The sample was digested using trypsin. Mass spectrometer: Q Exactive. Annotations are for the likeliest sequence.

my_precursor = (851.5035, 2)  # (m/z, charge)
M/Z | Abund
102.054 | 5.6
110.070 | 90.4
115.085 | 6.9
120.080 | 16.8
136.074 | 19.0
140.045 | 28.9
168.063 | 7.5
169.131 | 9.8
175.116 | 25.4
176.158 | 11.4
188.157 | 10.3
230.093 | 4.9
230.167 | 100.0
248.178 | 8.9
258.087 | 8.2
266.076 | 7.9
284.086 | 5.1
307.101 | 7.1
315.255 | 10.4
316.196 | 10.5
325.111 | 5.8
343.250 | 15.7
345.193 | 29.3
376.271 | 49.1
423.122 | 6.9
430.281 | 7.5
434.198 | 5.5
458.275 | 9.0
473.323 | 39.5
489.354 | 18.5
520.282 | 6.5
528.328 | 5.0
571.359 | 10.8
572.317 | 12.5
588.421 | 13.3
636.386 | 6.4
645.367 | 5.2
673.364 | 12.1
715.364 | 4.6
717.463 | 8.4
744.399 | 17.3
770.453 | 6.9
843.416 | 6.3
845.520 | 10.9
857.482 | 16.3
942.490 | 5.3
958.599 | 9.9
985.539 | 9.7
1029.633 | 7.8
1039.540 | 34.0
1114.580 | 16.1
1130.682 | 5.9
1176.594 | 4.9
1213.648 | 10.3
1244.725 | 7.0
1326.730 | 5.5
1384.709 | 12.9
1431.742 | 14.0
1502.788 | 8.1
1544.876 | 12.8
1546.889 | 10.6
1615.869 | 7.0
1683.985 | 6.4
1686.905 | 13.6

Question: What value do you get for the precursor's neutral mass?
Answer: It comes to 1700.992 Da, via (m/z − 1.00728) × 2.

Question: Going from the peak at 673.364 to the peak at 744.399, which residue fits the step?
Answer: The separation is 71.035, consistent with alanine (A) at residue mass 71.037.

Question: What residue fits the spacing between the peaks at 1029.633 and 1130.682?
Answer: It works out to 101.049, which fits threonine (T) (residue mass 101.048).

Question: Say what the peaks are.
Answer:
y1 376.27
y2 489.35
y3 588.42
y4 717.46
y5 845.52
y6 958.60
y7 1029.63
y8 1130.68
y9 1244.73
b1 345.19
b2 458.28
b3 572.32
b4 673.36
b5 744.40
b6 857.48
b7 985.54
b8 1114.58
b9 1213.65
b10 1326.73
a2 430.28
a4 645.37
imm E 102.05
whole tag 230.17

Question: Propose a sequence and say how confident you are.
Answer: [TMT6plex]-DINTALQEVLK[TMT6plex]
P(correct): 0.99

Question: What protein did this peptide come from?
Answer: 40S ribosomal protein S12 (NEMVEDRAFT_v1g171532, A7SK96), residues 20 to 30.